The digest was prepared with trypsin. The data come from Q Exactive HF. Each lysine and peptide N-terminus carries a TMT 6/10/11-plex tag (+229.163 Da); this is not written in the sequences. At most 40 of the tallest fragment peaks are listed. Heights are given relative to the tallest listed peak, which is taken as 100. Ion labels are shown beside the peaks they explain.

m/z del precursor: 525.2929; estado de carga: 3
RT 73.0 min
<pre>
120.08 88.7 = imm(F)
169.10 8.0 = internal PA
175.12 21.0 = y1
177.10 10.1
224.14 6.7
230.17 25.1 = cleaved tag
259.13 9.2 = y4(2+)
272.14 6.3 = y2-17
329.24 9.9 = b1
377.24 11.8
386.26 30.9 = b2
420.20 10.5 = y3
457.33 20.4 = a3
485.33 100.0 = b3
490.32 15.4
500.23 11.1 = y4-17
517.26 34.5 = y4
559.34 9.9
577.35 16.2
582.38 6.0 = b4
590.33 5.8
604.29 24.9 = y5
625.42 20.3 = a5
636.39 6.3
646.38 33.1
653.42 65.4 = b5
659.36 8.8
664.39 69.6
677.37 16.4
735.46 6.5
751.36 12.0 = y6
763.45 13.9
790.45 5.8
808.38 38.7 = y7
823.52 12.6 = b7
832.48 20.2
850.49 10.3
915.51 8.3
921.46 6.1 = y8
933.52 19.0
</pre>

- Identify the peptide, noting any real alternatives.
  VGVPALGFSPMNR - 99%